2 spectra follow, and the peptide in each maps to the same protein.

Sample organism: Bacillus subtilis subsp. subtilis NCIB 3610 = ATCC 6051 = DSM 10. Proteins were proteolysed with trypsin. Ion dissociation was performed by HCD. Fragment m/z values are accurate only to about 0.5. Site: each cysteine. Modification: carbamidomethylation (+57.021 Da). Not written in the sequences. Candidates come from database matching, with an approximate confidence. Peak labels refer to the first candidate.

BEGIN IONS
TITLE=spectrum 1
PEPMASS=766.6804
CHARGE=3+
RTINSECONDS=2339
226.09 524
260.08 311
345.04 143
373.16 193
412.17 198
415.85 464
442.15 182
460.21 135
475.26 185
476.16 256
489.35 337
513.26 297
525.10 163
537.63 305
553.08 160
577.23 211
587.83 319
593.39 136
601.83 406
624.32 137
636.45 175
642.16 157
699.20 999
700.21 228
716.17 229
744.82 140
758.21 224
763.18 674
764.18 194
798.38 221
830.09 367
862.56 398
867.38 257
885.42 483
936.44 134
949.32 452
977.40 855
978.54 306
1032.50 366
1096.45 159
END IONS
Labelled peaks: 415.85 is b6^2+ or b3 | 475.26 is y9^2+ | 476.16 is y4 | 489.35 is b7^2+ | 525.10 is a4 | 537.63 is b8^2+ | 553.08 is b4 | 577.23 is y5 | 601.83 is b9^2+ | 716.17 is b5 | 763.18 is y7 | 764.18 is y7 isotope | 830.09 is b6 | 862.56 is y8 | 949.32 is y9 | 977.40 is b7 | 978.54 is b7 isotope | 1096.45 is y10
Suggested sequence: FMHHYNFPQFSVGETGPM[+15.9949]R, probability 99%

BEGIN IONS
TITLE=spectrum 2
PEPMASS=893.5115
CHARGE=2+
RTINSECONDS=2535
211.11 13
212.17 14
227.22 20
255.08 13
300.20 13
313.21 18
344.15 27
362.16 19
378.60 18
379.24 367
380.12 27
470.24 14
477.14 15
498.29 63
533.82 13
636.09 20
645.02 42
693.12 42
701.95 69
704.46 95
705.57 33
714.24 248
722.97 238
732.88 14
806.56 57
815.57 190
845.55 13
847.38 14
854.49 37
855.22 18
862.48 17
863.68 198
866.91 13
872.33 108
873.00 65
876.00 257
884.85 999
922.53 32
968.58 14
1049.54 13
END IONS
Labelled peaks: 227.22 is b2 | 379.24 is y3 | 380.12 is y3 isotope | 498.29 is b4 | 636.09 is y11-H2O^2+ | 645.02 is y11^2+ | 704.46 is b12^2+ | 714.24 is y12-H2O^2+ | 722.97 is y12^2+ | 806.56 is b14^2+ | 884.85 is prec-H2O^2+ | 922.53 is y8
Suggested sequence: LIDRPIRPLFADGFR, probability 99%

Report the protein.
Polyribonucleotide nucleotidyltransferase (pnp, P50849).

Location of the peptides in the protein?
LIDRPIRPLFADGFR (94-108), FMHHYNFPQFSVGETGPMR (377-395).

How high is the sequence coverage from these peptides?
Sequence coverage: 34/705 residues, 5%.